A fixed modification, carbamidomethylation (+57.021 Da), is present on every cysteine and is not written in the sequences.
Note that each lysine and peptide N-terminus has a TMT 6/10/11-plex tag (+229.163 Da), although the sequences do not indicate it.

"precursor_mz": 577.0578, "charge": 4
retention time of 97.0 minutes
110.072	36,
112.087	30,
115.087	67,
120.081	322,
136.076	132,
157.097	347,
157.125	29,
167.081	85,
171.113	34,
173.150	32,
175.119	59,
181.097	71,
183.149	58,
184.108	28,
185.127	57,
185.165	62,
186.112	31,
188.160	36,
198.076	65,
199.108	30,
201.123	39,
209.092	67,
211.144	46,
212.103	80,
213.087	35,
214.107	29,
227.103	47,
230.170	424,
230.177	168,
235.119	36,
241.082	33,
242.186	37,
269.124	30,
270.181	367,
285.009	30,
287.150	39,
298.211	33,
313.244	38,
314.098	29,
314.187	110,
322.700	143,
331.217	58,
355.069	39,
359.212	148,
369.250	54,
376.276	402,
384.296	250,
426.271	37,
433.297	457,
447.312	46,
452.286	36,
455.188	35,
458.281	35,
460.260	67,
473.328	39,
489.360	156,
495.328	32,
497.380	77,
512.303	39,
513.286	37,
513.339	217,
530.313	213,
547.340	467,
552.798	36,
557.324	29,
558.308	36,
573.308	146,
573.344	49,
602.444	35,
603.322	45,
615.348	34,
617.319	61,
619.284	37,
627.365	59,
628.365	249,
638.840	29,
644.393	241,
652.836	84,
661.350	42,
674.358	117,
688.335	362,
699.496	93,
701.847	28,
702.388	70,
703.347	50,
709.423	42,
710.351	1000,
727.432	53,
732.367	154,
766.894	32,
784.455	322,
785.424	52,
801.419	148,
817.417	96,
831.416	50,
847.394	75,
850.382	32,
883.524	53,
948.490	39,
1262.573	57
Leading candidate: EVDDLFREADIEPNGK
Confidence: secure
Formula: C95[13C]8H163N23[15N]2O34 | Backbone bonds with an ion: 15 of 15 | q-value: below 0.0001 | Protein: Calmodulin-like protein 4 (CALML4, Q96GE6) | Protein's organism: Homo sapiens | Measured neutral mass: 2304.202 Da
Peak assignments: 710.351 [b10(2+)], 547.340 [y3], 433.297 [y2], 230.170 [cleaved tag], 376.276 [y1], 688.335 [b4], 120.081 [imm F], 644.393 [y4], 530.313 [y3-NH3], 801.419 [b5], 359.212 [b1], 573.308 [b3], 322.700 [y4(2+)], 314.187 [y4-NH3(2+)], 652.836 [b9(2+)], 212.103 [internal-PN], 209.092 [internal-EP-H2O], 617.319 [b8(2+)], 627.365 [y4-NH3], 331.217 [a1], 831.416 [b12(2+)], 227.103 [internal-EP], 948.490 [b6], 552.798 [b7(2+)], 458.281 [b2], 766.894 [b11(2+)], 199.108 [internal-EP-CO], 112.087 [imm R-NH3], 269.124 [internal-PNG], 184.108 [internal-PN-CO]

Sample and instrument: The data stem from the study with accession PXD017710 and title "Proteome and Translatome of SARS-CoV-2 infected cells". This one is from Homo sapiens. Sample details: run type: fraction series; material: cells; fraction: 2. The protease here was trypsin. Data were collected with HCD fragmentation on Q Exactive HF.